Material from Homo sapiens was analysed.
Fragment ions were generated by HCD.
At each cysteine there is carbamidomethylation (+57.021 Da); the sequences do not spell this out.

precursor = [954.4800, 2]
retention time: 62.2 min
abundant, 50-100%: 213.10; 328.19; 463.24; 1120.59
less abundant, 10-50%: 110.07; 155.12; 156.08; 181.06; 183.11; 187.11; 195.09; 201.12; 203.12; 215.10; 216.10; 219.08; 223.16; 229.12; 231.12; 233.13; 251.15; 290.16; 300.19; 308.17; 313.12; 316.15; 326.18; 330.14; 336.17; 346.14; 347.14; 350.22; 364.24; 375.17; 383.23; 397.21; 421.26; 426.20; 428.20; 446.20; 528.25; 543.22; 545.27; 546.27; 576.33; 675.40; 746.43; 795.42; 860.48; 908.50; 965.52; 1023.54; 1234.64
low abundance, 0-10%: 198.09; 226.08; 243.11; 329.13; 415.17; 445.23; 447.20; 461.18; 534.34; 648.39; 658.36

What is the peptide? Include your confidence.
LDVMSQNPYNAVIHLGH
Probability correct: 0.99

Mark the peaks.
immonium H at 110.07, y1 at 156.08, internal-DV-CO at 187.11, y2-H2O at 195.09, internal-SQ-H2O at 198.09, a2 at 201.12, internal-VM-CO at 203.12, y2 at 213.10, internal-DV at 215.10, internal-SQ at 216.10, internal-MS at 219.08, internal-IH-CO at 223.16, b2 at 229.12, internal-VM at 231.12, internal-QN at 243.11, internal-IH at 251.15, a3 at 300.19, y3-H2O at 308.17, y3 at 326.18, b3 at 328.19, internal-MSQ-H2O at 329.13, internal-SQN at 330.14, internal-DVM at 346.14, internal-MSQ at 347.14, internal-VIH at 350.22, internal-IHL at 364.24, internal-NPY at 375.17, internal-AVIH at 421.26, y4-H2O at 445.23, internal-PYNA at 446.20, internal-MSQN at 461.18, y4 at 463.24, b5-H2O at 528.25, internal-PYNAV at 545.27, b5 at 546.27, y5 at 576.33, internal-PYNAVI at 658.36, y6 at 675.40, y7 at 746.43, y8 at 860.48, y9 at 1023.54, y10 at 1120.59, y11 at 1234.64

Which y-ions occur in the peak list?
y1, y2, y3, y4, y5, y6, y7, y8, y9, y10 and y11.

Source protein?
WD repeat-containing protein 46 (WDR46, O15213), residues 320 to 336.

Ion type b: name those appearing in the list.
b2, b3 and b5.

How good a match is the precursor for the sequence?
theoretical_mz=954.4753; error=+5.0 ppm.